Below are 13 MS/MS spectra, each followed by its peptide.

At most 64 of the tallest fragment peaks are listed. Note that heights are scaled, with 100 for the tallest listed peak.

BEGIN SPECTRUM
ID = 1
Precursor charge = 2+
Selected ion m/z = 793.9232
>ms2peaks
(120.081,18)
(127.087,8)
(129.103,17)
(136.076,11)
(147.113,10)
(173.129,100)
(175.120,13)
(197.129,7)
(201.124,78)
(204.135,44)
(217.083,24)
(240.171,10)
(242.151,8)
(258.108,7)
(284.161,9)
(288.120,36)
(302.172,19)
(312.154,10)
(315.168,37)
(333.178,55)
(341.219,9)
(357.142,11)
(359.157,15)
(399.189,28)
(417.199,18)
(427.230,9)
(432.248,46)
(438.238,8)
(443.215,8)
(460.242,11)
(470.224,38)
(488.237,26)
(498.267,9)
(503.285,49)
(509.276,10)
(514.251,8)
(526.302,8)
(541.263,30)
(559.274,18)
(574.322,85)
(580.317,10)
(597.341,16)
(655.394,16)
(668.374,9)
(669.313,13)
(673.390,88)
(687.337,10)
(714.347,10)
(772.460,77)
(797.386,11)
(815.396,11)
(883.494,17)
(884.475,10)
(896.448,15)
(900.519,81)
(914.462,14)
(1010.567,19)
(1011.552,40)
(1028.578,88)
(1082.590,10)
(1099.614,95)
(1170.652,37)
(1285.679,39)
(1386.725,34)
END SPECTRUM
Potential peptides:
  SLTDAAQQVVAAVEGK - 0.99
Molecular formula: C67H115N19O25
Mass error: +0.4 ppm
Intensity explained: 87%
Bond coverage: 14 of 15
Measured neutral mass: 1585.832 Da
Labelled peaks:
129.103: y(1)-H2O
147.113: y(1)
173.129: a(2)
201.124: b(2)
204.135: y(2)
217.083: internal TD
242.151: internal VAA
258.108: internal DAA
284.161: b(3)-H2O
288.120: internal TDA
302.172: b(3)
315.168: y(3)-H2O
333.178: y(3)
341.219: internal VVAA
359.157: internal TDAA
399.189: b(4)-H2O
417.199: b(4)
427.230: internal AQQV
432.248: y(4)
460.242: a(5)
470.224: b(5)-H2O
488.237: b(5)
503.285: y(5)
541.263: b(6)-H2O
559.274: b(6)
574.322: y(6)
673.390: y(7)
687.337: b(7)
772.460: y(8)
797.386: b(8)-H2O
815.396: b(8)
883.494: y(9)-NH3
896.448: b(9)-H2O
900.519: y(9)
914.462: b(9)
1010.567: y(10)-H2O
1011.552: y(10)-NH3
1028.578: y(10)
1082.590: y(11)-NH3
1099.614: y(11)
1170.652: y(12)
1285.679: y(13)
1386.725: y(14)

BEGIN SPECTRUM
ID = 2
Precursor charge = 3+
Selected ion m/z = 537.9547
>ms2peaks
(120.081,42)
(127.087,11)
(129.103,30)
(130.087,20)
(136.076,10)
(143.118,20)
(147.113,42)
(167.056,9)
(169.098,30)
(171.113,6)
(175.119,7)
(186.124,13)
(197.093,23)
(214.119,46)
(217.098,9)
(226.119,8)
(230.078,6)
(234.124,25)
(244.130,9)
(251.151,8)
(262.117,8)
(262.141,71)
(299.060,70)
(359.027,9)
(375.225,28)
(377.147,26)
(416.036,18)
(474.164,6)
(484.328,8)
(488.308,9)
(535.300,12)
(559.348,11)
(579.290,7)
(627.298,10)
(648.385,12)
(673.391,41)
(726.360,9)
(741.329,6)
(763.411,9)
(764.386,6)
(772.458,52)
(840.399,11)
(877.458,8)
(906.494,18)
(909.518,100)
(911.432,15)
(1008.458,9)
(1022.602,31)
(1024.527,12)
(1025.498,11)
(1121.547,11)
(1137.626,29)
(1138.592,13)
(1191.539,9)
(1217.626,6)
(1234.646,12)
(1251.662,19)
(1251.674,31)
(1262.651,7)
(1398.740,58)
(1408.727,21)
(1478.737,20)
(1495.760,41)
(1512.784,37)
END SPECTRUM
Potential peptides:
  VNFNDLHVNALIDK - 0.99
Molecular formula: C72H114N20O22
Mass error: +0.4 ppm
Intensity explained: 65%
Bond coverage: 13 of 13
Measured neutral mass: 1610.842 Da
Labelled peaks:
120.081: immonium F
129.103: y(1)-H2O
130.087: y(1)-NH3
147.113: y(1)
186.124: a(2)
197.093: b(2)-NH3
214.119: b(2)
230.078: internal ND
234.124: internal NF-CO
244.130: y(2)-H2O
251.151: internal LH
262.117: internal NF
262.141: y(2)
375.225: y(3)
377.147: internal FND
488.308: y(4)
559.348: y(5)
673.391: y(6)
772.458: y(7)
840.399: b(7)
909.518: y(8)
1022.602: y(9)
1137.626: y(10)
1234.646: y(11)-NH3
1251.674: y(11)
1398.740: y(12)
1495.760: y(13)-NH3
1512.784: y(13)

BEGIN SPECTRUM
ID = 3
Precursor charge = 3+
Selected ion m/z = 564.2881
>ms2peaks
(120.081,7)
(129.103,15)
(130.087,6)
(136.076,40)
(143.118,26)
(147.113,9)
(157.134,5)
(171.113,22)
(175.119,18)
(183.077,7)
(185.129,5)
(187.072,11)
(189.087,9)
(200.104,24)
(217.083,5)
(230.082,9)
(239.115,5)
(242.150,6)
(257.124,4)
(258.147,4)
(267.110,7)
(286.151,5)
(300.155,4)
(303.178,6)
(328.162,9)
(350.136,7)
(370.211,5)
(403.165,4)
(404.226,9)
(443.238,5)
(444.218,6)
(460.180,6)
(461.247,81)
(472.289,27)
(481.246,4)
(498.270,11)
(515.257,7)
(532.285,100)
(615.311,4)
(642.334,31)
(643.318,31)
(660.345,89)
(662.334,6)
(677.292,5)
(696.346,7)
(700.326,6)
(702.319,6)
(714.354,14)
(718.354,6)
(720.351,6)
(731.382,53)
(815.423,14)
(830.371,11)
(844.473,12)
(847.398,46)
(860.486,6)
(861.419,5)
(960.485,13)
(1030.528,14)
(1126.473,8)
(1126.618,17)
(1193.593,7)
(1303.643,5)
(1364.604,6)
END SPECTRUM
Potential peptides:
  AVAQQYGELAQAGTQR - 0.99
Molecular formula: C71H115N23O25
Mass error: -0.6 ppm
Intensity explained: 78%
Bond coverage: 14 of 15
Measured neutral mass: 1689.842 Da
Labelled peaks:
136.076: immonium Y
143.118: a(2)
157.134: internal LA-CO
171.113: b(2)
175.119: y(1)
185.129: internal LA
187.072: internal GE
200.104: internal AQ
242.150: b(3)
257.124: internal QQ
286.151: y(2)-NH3
300.155: internal GEL
303.178: y(2)
328.162: internal AQQ
350.136: internal YGE
370.211: b(4)
404.226: y(3)
443.238: y(4)-H2O
444.218: y(4)-NH3
461.247: y(4)
481.246: b(5)-NH3
498.270: b(5)
515.257: y(5)-NH3
532.285: y(5)
642.334: y(6)-H2O
643.318: b(6)-H2O
660.345: y(6)
714.354: y(7)-NH3
718.354: b(7)
731.382: y(7)
830.371: b(8)-NH3
844.473: y(8)
847.398: b(8)
960.485: b(9)
1030.528: y(10)
1193.593: y(11)
1303.643: y(12)-H2O

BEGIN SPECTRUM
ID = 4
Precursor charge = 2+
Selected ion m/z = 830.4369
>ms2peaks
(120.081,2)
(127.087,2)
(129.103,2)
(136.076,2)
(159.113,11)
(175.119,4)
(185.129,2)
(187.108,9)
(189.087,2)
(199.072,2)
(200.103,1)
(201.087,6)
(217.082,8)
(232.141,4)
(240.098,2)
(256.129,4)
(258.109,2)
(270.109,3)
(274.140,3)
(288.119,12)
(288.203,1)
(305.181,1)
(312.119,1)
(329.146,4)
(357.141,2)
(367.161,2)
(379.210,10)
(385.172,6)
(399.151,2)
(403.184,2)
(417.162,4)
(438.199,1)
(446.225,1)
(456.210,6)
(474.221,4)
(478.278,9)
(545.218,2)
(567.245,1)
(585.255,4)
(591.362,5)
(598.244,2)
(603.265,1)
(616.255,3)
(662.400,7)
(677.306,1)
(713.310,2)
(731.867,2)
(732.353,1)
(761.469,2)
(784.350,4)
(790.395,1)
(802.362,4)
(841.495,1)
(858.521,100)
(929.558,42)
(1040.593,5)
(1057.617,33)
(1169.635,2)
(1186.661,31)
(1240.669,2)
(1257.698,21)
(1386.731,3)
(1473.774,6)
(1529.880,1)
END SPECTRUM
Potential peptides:
  SVSEAEQAPVALVFGR - 0.99
Molecular formula: C73H118N20O24
Mass error: -2.1 ppm
Intensity explained: 92%
Bond coverage: 14 of 15
Measured neutral mass: 1658.859 Da
Labelled peaks:
120.081: immonium F
159.113: a(2)
175.119: y(1)
185.129: internal AL
187.108: b(2)
189.087: internal SE-CO
199.072: internal SE-H2O
200.103: internal QA
201.087: internal EA
217.082: internal SE
232.141: y(2)
240.098: internal EQ-H2O
256.129: b(3)-H2O
258.109: internal EQ
270.109: internal SEA-H2O
274.140: b(3)
288.119: internal SEA
329.146: internal AEQ
379.210: y(3)
385.172: b(4)-H2O
403.184: b(4)
417.162: internal SEAE
446.225: a(5)
456.210: b(5)-H2O
474.221: b(5)
478.278: y(4)
585.255: b(6)-H2O
591.362: y(5)
603.265: b(6)
662.400: y(6)
713.310: b(7)-H2O
761.469: y(7)
784.350: b(8)-H2O
802.362: b(8)
841.495: y(8)-NH3
858.521: y(8)
929.558: y(9)
1040.593: y(10)-NH3
1057.617: y(10)
1169.635: y(11)-NH3
1186.661: y(11)
1240.669: y(12)-NH3
1257.698: y(12)
1386.731: y(13)
1473.774: y(14)

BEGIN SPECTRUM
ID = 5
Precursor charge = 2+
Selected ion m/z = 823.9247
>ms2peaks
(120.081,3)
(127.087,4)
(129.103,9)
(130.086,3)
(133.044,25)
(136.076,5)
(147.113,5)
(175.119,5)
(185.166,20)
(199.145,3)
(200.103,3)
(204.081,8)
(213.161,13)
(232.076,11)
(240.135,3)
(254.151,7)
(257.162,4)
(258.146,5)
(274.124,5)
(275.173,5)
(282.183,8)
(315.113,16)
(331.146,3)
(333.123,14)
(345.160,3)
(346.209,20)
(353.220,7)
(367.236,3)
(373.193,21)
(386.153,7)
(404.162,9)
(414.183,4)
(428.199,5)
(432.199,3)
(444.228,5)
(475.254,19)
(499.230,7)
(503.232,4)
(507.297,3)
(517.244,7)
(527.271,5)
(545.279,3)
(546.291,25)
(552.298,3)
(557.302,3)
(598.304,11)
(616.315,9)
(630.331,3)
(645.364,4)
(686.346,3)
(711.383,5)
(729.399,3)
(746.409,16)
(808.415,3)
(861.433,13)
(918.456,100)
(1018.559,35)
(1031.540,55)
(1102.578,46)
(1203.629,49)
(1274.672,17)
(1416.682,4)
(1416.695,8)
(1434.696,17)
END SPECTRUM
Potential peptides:
  VLC(+57.02)ATALGDTVAEAQK - 0.99
Molecular formula: C69H119N19O25S
Mass error: +0.2 ppm
Intensity explained: 80%
Bond coverage: 14 of 15
Measured neutral mass: 1645.835 Da
Labelled peaks:
129.103: y(1)-H2O
130.086: y(1)-NH3
133.044: immonium C(cam)
147.113: y(1)
185.166: a(2)
200.103: internal AQ
204.081: internal C(+57.02)A-CO
213.161: b(2)
232.076: internal C(+57.02)A
257.162: y(2)-H2O
258.146: y(2)-NH3
274.124: internal LC(+57.02)
275.173: y(2)
315.113: internal C(+57.02)AT-H2O
333.123: internal C(+57.02)AT
345.160: internal LC(+57.02)A
346.209: y(3)
373.193: b(3)
404.162: internal C(+57.02)ATA
444.228: b(4)
475.254: y(4)
527.271: b(5)-H2O
545.279: b(5)
546.291: y(5)
598.304: b(6)-H2O
616.315: b(6)
645.364: y(6)
711.383: b(7)-H2O
729.399: b(7)
746.409: y(7)
861.433: y(8)
918.456: y(9)
1031.540: y(10)
1102.578: y(11)
1203.629: y(12)
1274.672: y(13)
1416.682: y(14)-H2O
1434.696: y(14)

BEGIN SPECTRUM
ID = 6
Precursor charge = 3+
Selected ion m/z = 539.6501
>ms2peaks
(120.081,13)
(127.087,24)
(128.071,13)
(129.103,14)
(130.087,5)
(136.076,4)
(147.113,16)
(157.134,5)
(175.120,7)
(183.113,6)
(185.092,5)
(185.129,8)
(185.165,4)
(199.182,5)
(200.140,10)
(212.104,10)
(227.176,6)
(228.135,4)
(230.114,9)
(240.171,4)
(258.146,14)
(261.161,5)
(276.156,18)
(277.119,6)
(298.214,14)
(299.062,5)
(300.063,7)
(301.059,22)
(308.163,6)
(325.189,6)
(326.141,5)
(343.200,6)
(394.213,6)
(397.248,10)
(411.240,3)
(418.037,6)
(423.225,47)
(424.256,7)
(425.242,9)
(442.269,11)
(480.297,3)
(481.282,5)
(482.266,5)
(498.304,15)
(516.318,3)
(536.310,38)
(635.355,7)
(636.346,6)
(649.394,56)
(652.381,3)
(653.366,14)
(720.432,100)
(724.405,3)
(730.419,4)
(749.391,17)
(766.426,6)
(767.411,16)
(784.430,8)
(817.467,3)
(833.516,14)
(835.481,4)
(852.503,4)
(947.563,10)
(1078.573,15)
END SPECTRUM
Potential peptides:
  VVVVLC(+57.02)NLAKAKM(+15.99)R - 0.90
Molecular formula: C70H129N21O18S2
Mass error: +1.2 ppm
Intensity explained: 32%
Bond coverage: 6 of 13
Measured neutral mass: 1615.928 Da
Labelled peaks:
175.120: y(1)
298.214: b(3)
325.189: y(5)^2
649.394: y(5)
652.381: b(6)-H2O
720.432: y(6)
766.426: b(7)-H2O
767.411: b(7)-NH3
784.430: b(7)
833.516: y(7)
947.563: y(8)

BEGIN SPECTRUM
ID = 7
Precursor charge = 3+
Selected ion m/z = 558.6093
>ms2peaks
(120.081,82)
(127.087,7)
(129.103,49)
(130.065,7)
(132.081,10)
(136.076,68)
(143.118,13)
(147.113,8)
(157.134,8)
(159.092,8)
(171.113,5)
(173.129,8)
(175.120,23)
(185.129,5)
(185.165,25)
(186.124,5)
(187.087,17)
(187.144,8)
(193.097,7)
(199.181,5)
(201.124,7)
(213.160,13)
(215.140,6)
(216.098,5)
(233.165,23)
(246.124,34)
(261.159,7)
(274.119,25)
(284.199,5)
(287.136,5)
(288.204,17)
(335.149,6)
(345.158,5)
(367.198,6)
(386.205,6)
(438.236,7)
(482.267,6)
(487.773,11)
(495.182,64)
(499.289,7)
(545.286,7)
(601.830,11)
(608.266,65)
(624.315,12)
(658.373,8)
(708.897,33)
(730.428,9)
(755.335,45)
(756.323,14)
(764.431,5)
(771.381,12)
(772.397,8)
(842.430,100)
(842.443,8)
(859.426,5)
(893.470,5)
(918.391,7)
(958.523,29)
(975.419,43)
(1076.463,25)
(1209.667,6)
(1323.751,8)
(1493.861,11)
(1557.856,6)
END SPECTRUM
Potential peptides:
  VLATNVTGYFLC(+57.02)C(+57.02)R - 0.99
Molecular formula: C73H116N20O21S2
Mass error: -0.3 ppm
Intensity explained: 50%
Bond coverage: 11 of 13
Measured neutral mass: 1672.806 Da
Labelled peaks:
120.081: immonium F
136.076: immonium Y
157.134: internal LA-CO
173.129: internal VT-CO
175.120: y(1)
185.129: internal LA
185.165: a(2)
201.124: internal VT
213.160: b(2)
216.098: internal TN
233.165: internal FL-CO
261.159: internal FL
284.199: b(3)
287.136: internal ATN
335.149: y(2)
386.205: internal ATNV
482.267: b(5)-NH3
495.182: y(3)
499.289: b(5)
608.266: y(4)
755.335: y(5)
918.391: y(6)
975.419: y(7)
1076.463: y(8)

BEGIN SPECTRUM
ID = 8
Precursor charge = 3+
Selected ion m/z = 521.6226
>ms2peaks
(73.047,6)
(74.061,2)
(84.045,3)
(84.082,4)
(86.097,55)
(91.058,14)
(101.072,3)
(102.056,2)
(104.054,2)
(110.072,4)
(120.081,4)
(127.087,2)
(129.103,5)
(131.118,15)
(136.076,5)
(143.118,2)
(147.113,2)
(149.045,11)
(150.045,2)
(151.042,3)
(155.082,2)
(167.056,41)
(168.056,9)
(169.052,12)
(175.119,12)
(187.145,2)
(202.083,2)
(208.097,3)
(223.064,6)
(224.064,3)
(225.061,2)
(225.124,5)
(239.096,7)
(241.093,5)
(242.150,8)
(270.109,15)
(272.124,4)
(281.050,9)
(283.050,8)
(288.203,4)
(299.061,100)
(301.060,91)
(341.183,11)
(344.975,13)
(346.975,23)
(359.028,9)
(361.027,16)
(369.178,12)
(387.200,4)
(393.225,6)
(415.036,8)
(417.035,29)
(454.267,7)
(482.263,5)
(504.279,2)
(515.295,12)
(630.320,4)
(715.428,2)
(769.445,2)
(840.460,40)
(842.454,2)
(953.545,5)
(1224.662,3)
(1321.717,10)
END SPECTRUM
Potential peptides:
  LQPGDVLPIDKPDR - 0.99
Molecular formula: C69H115N19O22
Mass error: -0.3 ppm
Intensity explained: 31%
Bond coverage: 8 of 13
Measured neutral mass: 1561.846 Da
Labelled peaks:
84.045: immonium Q-NH3
84.082: immonium K-NH3
86.097: immonium L/I
101.072: immonium Q
175.119: y(1)
225.124: b(2)-NH3
242.150: b(2)
270.109: internal PGD
272.124: internal GDV
341.183: internal DKP
369.178: internal PGDV
387.200: y(3)
454.267: internal PIDK
482.263: internal PGDVL
515.295: y(4)
630.320: y(5)
840.460: y(7)
953.545: y(8)
1224.662: y(11)
1321.717: y(12)

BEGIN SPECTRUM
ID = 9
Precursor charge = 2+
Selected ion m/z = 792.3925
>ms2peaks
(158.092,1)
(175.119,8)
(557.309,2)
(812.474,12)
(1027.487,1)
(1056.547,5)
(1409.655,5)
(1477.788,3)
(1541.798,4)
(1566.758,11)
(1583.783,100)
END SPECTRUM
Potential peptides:
  NALNDEDVRPVADR - 0.90
Molecular formula: C64H106N22O25
Mass error: +0.3 ppm
Intensity explained: 89%
Bond coverage: 4 of 13
Measured neutral mass: 1582.770 Da
Labelled peaks:
158.092: a(2)
175.119: y(1)
557.309: y(5)
812.474: y(7)
1027.487: b(9)
1056.547: y(9)
1409.655: b(13)
1583.783: precursor

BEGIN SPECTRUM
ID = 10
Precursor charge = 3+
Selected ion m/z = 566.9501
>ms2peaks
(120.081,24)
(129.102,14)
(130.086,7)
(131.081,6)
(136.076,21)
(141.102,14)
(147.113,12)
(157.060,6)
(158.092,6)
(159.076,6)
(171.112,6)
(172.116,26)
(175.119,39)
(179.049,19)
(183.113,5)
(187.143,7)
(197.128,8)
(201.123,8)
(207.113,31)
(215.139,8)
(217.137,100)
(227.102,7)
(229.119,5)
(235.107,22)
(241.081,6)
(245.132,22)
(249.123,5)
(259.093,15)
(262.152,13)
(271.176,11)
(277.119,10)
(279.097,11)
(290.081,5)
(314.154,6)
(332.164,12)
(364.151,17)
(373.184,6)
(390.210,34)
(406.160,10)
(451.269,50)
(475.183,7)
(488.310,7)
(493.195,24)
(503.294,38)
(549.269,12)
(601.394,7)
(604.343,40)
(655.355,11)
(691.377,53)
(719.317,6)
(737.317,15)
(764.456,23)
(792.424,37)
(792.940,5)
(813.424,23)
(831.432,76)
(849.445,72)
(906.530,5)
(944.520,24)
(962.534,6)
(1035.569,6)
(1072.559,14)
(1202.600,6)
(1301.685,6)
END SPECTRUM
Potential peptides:
  MLSFEEIGTSTLQSR - 0.99
Molecular formula: C72H119N19O26S
Mass error: -0.6 ppm
Intensity explained: 71%
Bond coverage: 11 of 14
Measured neutral mass: 1697.828 Da
Labelled peaks:
120.081: immonium F
131.081: internal GT-CO
158.092: y(1)-NH3
159.076: internal GT
171.112: internal IG
175.119: y(1)
183.113: internal LS-H2O
187.143: internal TL-CO
197.128: internal TL-H2O
201.123: internal LS
207.113: internal SF-CO
215.139: internal TL
217.137: a(2)
235.107: internal SF
241.081: internal EE-H2O
245.132: b(2)
249.123: internal FE-CO
259.093: internal EE
262.152: y(2)
277.119: internal FE
314.154: b(3)-H2O
332.164: b(3)
364.151: internal SFE
373.184: y(3)-NH3
390.210: y(3)
406.160: internal FEE
493.195: internal SFEE
503.294: y(4)
604.343: y(5)
691.377: y(6)
737.317: b(6)
792.424: y(7)
831.432: y(8)-H2O
849.445: y(8)
944.520: y(9)-H2O
962.534: y(9)
1202.600: y(11)-H2O

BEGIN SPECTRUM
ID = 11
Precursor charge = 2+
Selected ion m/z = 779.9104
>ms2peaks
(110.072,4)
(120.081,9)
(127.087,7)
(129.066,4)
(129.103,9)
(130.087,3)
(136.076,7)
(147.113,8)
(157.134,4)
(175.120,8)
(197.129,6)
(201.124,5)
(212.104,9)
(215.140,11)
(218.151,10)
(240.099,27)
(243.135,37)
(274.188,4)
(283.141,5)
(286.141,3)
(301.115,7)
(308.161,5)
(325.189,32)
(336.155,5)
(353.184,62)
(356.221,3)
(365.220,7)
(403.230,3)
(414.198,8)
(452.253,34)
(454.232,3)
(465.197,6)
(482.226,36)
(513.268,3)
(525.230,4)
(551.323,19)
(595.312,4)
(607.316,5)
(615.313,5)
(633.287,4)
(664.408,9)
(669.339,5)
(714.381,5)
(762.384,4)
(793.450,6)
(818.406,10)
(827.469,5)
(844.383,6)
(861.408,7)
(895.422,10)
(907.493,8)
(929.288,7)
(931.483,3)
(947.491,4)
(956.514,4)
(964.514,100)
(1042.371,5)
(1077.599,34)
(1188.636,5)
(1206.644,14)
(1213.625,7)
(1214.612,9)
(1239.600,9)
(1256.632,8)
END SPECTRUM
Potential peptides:
  (-17.03)-QQIEIGNEIVSFAK - 0.99
Molecular formula: C70H111N17O23
Mass error: +1.5 ppm
Intensity explained: 76%
Bond coverage: 12 of 13
Measured neutral mass: 1557.806 Da
Labelled peaks:
120.081: immonium F
129.103: y(1)-H2O
130.087: y(1)-NH3
147.113: y(1)
201.124: y(2)-NH3
212.104: a(2)
215.140: internal IE-CO
218.151: y(2)
240.099: b(2)
243.135: internal IE
301.115: internal GNE
325.189: a(3)
336.155: b(3)-NH3
353.184: b(3)
356.221: internal IEI
365.220: y(3)
414.198: internal EIGN
452.253: y(4)
454.232: a(4)
465.197: b(4)-NH3
482.226: b(4)
551.323: y(5)
595.312: b(5)
664.408: y(6)
793.450: y(7)
895.422: b(8)
907.493: y(8)
947.491: y(9)-NH3
964.514: y(9)
1077.599: y(10)
1188.636: y(11)-H2O
1206.644: y(11)

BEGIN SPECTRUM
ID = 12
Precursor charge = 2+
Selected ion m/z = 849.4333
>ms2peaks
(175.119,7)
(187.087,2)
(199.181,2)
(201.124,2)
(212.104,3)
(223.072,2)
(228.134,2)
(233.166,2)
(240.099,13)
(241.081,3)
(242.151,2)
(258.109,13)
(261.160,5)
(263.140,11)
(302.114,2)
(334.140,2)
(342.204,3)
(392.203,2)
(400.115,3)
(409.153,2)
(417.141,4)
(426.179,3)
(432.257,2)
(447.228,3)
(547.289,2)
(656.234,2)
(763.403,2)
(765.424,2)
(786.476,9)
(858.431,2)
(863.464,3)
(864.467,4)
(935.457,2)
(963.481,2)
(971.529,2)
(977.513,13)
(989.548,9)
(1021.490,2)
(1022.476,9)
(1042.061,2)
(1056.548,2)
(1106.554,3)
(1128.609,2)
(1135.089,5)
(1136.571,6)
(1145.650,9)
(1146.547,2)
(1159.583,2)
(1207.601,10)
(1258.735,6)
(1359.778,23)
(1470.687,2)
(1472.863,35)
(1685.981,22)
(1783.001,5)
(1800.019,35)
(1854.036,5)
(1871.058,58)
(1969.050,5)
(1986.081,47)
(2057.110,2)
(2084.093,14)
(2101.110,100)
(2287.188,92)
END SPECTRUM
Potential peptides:
  IFMVTEPDGTFITAR - 0.90
Molecular formula: C77H120N18O23S
Mass error: +1.5 ppm
Intensity explained: 7%
Bond coverage: 7 of 14
Measured neutral mass: 1696.852 Da
Labelled peaks:
175.119: y(1)
233.166: a(2)
261.160: b(2)
392.203: b(3)
765.424: y(7)
977.513: y(9)
1106.554: y(10)
1207.601: y(11)

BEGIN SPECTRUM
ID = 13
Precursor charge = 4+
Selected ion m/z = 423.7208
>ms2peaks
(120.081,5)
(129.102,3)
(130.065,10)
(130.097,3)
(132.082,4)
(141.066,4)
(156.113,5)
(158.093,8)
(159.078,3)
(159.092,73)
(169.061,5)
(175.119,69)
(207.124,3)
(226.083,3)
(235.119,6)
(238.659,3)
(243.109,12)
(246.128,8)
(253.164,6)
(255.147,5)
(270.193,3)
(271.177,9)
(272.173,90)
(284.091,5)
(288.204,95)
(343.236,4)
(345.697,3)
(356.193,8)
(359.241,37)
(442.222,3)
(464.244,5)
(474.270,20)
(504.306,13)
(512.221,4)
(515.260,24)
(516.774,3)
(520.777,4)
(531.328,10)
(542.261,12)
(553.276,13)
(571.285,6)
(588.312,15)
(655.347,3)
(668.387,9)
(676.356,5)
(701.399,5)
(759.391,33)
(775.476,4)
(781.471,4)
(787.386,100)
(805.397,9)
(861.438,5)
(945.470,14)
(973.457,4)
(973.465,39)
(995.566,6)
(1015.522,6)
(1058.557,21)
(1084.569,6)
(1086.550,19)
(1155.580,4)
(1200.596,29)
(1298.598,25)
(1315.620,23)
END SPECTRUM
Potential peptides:
  EGDLRPHWLNDALR - 0.99
Molecular formula: C74H114N24O22
Mass error: +0.1 ppm
Intensity explained: 61%
Bond coverage: 8 of 13
Measured neutral mass: 1690.854 Da
Labelled peaks:
158.093: y(1)-NH3
159.078: a(2)
159.092: immonium W
169.061: b(2)-H2O
175.119: y(1)
207.124: internal PH-CO
235.119: internal PH
270.193: y(2)-H2O
271.177: y(2)-NH3
284.091: b(3)-H2O
288.204: y(2)
359.241: y(3)
474.270: y(4)
504.306: internal LRPH
553.276: b(5)-H2O
571.285: b(5)
588.312: y(5)
701.399: y(6)
787.386: b(7)-H2O
805.397: b(7)
973.465: b(8)-H2O
1086.550: b(9)-H2O
1200.596: b(10)-H2O
1315.620: b(11)-H2O

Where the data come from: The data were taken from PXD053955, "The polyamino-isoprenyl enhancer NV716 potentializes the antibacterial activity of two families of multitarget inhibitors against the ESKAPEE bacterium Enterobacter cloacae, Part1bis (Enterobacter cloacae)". Organism of origin: Enterobacter cloacae. Protease used: trypsin. Instrument for these spectra: Q Exactive Plus. Charge deconvolution was applied to those fragments whose charge was readable.